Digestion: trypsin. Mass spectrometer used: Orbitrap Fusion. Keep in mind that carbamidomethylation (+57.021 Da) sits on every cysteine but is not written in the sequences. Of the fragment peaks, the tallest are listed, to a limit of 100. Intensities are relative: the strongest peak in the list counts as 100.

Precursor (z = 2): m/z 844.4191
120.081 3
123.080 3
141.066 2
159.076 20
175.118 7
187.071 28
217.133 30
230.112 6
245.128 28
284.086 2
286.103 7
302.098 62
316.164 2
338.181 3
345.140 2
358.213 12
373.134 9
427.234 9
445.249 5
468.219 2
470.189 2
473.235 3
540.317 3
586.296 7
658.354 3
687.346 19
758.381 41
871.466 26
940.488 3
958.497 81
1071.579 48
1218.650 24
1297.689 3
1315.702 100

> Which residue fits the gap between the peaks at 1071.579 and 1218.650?
The residue matching the gap of 147.071 is phenylalanine (F), residue mass 147.068.

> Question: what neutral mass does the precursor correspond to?
Multiplying (m/z − 1.00728) by 2 gives a neutral mass of 1686.824 Da.

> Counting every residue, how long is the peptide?
Its length is 15 residues.

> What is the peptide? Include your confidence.
DADAPFLSIATTFYR, high

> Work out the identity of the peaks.
120.08,imm(F)
159.08,a2
175.12,y1
187.07,b2
217.13,internal PF-CO
245.13,internal PF
284.09,b3-H2O
302.10,b3
316.16,internal APF
338.18,y2
345.14,a4
358.21,internal PFL
373.13,b4
427.23,y7-H2O^2+
468.22,y3-NH3
470.19,b5
586.30,y4
658.35,y11^2+
687.35,y5
758.38,y6
871.47,y7
940.49,y8-H2O
958.50,y8
1071.58,y9
1218.65,y10
1297.69,y11-H2O
1315.70,y11

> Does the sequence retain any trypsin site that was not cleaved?
Zero missed sites.

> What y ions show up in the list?
y1, y2, y4, y5, y6, y7, y8, y9, y10 and y11.